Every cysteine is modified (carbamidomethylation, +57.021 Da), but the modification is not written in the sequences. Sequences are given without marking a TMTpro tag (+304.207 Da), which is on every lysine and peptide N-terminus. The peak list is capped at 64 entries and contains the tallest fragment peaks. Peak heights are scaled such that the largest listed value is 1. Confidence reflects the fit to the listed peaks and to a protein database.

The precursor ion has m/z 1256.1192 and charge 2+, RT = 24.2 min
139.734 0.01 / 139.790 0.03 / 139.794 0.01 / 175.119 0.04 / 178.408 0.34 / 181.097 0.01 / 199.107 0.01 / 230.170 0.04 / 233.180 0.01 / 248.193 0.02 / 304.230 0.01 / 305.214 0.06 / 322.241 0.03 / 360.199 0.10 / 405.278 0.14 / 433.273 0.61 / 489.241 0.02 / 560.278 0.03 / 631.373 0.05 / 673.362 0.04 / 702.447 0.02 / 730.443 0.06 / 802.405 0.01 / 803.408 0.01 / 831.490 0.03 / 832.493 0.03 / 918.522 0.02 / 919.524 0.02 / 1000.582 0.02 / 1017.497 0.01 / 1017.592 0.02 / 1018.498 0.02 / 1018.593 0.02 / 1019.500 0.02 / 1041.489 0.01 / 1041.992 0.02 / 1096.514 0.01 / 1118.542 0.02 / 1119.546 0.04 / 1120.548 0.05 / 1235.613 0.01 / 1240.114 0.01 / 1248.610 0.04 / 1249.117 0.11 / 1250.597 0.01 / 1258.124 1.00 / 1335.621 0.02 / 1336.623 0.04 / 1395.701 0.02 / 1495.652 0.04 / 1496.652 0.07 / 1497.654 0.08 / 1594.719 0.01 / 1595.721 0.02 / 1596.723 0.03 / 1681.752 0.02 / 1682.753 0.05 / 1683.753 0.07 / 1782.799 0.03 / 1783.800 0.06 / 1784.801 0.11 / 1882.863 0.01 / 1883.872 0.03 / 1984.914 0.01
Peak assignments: y1 +R (175.119) | y3 +GQ (360.199) | y4 +E (489.241) | y5 +A (560.278) | y6 +L (673.362) | y7 +E (802.405) | y9 +SQ (1017.497) | y10 +T (1118.542) | b1 +Q (433.273) | b3 +PT (631.373) | b4 +V (730.443) | b5 +T (831.490) | b6 +S (918.522) | b7 +V (1017.592) | a1 (405.278) | a4 (702.447) | whole tag (305.214) | y7 iso1 (803.408) | b6 iso1 (919.524)
ID: QPTVTSVCSETSQELAEGQR 99%
Mods: only the fixed ones | Elemental formula: C96[13C]7H172N28[15N]2O40S | Calculated mass: 2510.2243 Da | Matched intensity: 33% | Backbone bonds with an ion: 14 of 19 | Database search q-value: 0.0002 | Order not fixed by the main ion series: P2-T3, C8-E10, S12-Q13, G18-Q19

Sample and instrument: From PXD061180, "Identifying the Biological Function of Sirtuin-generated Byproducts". Origin (species): Homo sapiens. Conditions of this sample: strain: HCT116; material: cell lysate; extract: soluble fraction after 48-58 °C heat gradient; multiplexed treatments: water control, O-acetyl-ADP-ribose, ADP-ribose, nicotinamide, NAD, AMP (1 mM each). Digestion was done with trypsin. The fragmentation method was HCD, and the measurements were made on Orbitrap Fusion Lumos.